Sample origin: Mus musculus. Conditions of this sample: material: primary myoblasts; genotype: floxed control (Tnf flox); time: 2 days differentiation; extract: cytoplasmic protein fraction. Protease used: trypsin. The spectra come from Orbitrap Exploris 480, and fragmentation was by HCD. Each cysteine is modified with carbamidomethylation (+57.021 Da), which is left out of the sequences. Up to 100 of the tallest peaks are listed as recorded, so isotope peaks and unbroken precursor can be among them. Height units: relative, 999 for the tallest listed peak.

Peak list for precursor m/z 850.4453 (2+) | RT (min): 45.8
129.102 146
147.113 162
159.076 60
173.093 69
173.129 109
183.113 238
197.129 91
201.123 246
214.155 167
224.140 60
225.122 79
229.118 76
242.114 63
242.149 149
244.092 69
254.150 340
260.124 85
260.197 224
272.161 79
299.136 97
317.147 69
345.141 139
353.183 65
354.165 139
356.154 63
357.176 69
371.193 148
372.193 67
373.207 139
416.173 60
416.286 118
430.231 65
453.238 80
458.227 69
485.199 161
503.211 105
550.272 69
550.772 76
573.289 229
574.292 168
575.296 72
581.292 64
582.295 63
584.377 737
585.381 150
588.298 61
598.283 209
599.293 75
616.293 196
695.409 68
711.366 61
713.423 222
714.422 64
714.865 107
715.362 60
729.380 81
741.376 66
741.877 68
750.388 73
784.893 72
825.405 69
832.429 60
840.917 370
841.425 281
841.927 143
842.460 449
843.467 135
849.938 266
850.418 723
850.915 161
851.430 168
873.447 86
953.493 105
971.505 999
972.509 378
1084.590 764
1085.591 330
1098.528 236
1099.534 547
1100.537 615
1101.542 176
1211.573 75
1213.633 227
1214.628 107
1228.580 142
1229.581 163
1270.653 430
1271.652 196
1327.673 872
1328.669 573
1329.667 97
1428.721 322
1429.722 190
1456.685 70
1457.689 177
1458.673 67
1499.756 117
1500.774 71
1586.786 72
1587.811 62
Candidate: ISATGGEIEEEPAGVLK
Certainty: secure
Close rivals: n/a
Mods: none; Elemental formula: C73H122N18O28; Calculated monoisotopic mass: 1698.8676 Da; Error: +5.0 ppm; Matched intensity: 61%; Bond coverage: 14 of 16; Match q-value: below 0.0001; Protein: Dysferlin (Dysf, Q9ESD7); Protein positions: 487-503; Neutral mass: 1698.876 Da; Residues whose order the peaks leave open: P12-A13, G14-V15
Peak annotations:
147.113 → y1
260.197 → y2
416.286 → y4
584.377 → y6
713.423 → y7
842.460 → y8
971.505 → y9
1084.590 → y10
1213.633 → y11
1270.653 → y12
1327.673 → y13
1428.721 → y14
714.865 → y14²⁺
1499.756 → y15
750.388 → y15²⁺
1586.786 → y16
201.123 → b2
272.161 → b3
373.207 → b4
430.231 → b5
616.293 → b7
729.380 → b8
129.102 → y1-H2O
695.409 → y7-H2O
953.493 → y9-H2O
741.376 → y15-H2O²⁺
741.877 → y15-NH3²⁺
784.893 → y16-H2O²⁺
183.113 → b2-H2O
254.150 → b3-H2O
598.283 → b7-H2O
711.366 → b8-H2O
173.129 → a2
588.298 → a7
159.076 → SA internal
173.093 → AT internal
242.114 → SAT-H2O internal
244.092 → GGE internal
260.124 → SAT internal
317.147 → SATG internal
345.141 → TGGE internal
357.176 → GGEI internal
585.381 → y6+i
714.422 → y7+i
715.362 → y14²⁺+i
843.467 → y8+i
972.509 → y9+i
1085.591 → y10+i
1214.628 → y11+i
1271.652 → y12+i
1328.669 → y13+i
1329.667 → y13+2i
1429.722 → y14+i